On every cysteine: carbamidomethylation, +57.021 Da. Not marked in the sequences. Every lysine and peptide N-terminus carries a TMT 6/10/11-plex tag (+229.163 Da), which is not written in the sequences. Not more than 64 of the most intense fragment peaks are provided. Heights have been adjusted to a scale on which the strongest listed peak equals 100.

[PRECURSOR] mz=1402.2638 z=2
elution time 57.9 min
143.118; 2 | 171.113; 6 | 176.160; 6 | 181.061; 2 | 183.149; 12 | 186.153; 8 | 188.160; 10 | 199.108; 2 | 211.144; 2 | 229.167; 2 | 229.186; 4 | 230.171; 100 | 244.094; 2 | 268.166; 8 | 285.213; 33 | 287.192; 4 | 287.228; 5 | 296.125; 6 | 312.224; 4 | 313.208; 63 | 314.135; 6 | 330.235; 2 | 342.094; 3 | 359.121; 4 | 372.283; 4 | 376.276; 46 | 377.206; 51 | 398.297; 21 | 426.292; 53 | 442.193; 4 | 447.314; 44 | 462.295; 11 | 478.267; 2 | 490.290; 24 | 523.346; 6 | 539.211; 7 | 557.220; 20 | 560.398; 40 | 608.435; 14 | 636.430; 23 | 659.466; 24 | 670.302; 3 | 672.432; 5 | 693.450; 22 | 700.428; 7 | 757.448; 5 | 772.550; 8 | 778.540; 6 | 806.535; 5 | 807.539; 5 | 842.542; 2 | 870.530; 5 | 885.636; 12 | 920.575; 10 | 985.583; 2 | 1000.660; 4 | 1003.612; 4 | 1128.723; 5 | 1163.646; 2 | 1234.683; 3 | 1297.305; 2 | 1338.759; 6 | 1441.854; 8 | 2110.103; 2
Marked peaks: 230.171 tag ion, 268.166 internal-PIG, 296.125 internal-PTD-H2O, 314.135 internal-PTD, 359.121 internal-DQD, 376.276 y1, 377.206 b1, 426.292 b2-CH4SO, 442.193 internal-PTDQ, 447.314 y2, 462.295 a2, 490.290 b2, 523.346 b3-CH4SO, 557.220 internal-PTDQD, 560.398 y3, 636.430 b4-CH4SO, 659.466 y4, 670.302 internal-PTDQDL, 672.432 a4, 693.450 b5-CH4SO, 700.428 b4, 757.448 b5, 772.550 y5, 806.535 b6-CH4SO, 842.542 a6, 870.530 b6, 885.636 y6, 920.575 b7-CH4SO, 1000.660 y7, 1128.723 y8, 1441.854 y11
What it could be:
1. M[Oxidation]LPIGLNM[Oxidation]CAPTDQDLIVLAK, 0.99
Modifications: oxidation on M1 and oxidation on M8 | Precursor mass error: +1.1 ppm | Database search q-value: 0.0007 | Organism: Mus musculus | Order not fixed by the main ion series: P3-I4, N7-A10, P11-D13

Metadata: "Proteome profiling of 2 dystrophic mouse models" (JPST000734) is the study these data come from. The biological material was derived from Mus musculus. Recorded for this sample: strain: C57BL/6 background; material: tibialis anterior muscle; health: mixed: healthy and Duchenne muscular dystrophy models; time: 80 weeks of age; multiplexed genotypes: wild type, mdx, mdx52 (3 mice each); fraction: IEF fraction 31. For digestion, trypsin was used. The fragmentation method was HCD, and the measurements were made on Q Exactive.